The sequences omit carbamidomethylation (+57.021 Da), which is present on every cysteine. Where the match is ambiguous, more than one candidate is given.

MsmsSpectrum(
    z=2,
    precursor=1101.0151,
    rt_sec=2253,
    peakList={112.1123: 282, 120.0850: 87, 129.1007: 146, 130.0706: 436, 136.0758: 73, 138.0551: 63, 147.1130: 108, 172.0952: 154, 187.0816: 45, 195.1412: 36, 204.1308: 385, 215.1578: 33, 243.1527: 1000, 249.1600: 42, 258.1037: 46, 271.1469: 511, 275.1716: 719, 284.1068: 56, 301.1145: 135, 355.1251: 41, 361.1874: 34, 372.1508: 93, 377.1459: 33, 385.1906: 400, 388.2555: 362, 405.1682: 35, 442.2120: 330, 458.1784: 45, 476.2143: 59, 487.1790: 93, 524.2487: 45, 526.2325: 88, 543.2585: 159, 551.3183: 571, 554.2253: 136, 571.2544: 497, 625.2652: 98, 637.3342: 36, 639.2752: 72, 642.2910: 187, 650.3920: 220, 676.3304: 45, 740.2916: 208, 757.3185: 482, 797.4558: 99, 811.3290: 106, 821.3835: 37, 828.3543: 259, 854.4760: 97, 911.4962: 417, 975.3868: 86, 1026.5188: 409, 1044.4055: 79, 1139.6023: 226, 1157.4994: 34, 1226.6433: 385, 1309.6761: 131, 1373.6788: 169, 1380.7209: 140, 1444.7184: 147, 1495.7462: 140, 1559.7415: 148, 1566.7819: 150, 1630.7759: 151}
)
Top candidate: (+26.02)-IMNGEADAM(+15.99)SLDGGFVYIAGK (confidence 75%)
Labelled peaks: y1 147.1130, y3 275.1716, y4 388.2555, y5 551.3183, y6 650.3920, y7 797.4558, y8 854.4760, y9 911.4962, y10 1026.5188, y11 1139.6023, y12 1226.6433, y13 1373.6788, y14 1444.7184, y15 1559.7415, y16 1630.7759, b2 271.1469, b3 385.1906, b4 442.2120, b5 571.2544, b6 642.2910, b7 757.3185, b8 828.3543, b9 975.3868, y1-18 129.1007, y13-64 1309.6761, y14-64 1380.7209, y15-64 1495.7462, y16-64 1566.7819, b5-17 554.2253, b6-17 625.2652, b7-17 740.2916, b8-17 811.3290, b10-18 1044.4055, b11-18 1157.4994, a1 112.1123, a2 243.1527, a5 543.2585, internal NGE 301.1145, internal GGFV 361.1874, internal NGEA 372.1508, internal DGGF 377.1459, Y immonium 136.0758

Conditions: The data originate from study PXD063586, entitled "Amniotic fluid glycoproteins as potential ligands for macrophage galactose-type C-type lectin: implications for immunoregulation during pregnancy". The origin of the sample is Homo sapiens. The study tests whether human amniotic fluid glycoproteins bind the macrophage galactose-type C-type lectin (MGL, CLEC10A), a possible immunoregulatory route during pregnancy. Amniotic fluid proteins were isolated by MGL pull-down and by the GalNAc-binding lectins WFL and VVL, and identified by LC-MS/MS. MGL-isolated proteins were also separated by gel into fractions. Sample conditions: material: amniotic fluid. The digesting enzyme was trypsin. Spectra were acquired on Orbitrap Exploris 480.